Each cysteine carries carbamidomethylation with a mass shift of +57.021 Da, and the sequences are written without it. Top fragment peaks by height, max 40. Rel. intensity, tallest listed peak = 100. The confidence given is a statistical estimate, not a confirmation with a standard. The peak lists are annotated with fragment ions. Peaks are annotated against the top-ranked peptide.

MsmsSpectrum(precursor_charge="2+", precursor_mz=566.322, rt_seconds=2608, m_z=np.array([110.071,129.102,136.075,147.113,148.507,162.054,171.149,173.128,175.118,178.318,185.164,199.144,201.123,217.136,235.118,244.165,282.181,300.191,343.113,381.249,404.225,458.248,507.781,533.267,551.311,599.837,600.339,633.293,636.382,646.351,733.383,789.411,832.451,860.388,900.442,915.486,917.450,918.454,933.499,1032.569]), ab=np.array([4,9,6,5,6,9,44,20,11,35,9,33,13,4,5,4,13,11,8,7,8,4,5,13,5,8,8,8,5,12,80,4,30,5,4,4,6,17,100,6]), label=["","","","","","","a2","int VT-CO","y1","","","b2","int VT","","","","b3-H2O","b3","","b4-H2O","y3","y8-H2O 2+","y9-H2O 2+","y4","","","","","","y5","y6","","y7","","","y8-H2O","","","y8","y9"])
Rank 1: VVTVSLETQR (0.99)
Calculated monoisotopic mass: 1130.6295 Da
Share of listed intensity explained: 71%
Cleavages seen: 8 of 9
Measured neutral mass: 1130.629 Da

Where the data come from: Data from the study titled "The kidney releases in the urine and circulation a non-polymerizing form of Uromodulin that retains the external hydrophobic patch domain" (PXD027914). Conditions of this sample: organism: Homo sapiens; method: Orbitrap Fusion Lumos, trypsin digest, EThcD. The digesting enzyme was trypsin. Fragmentation: HCD.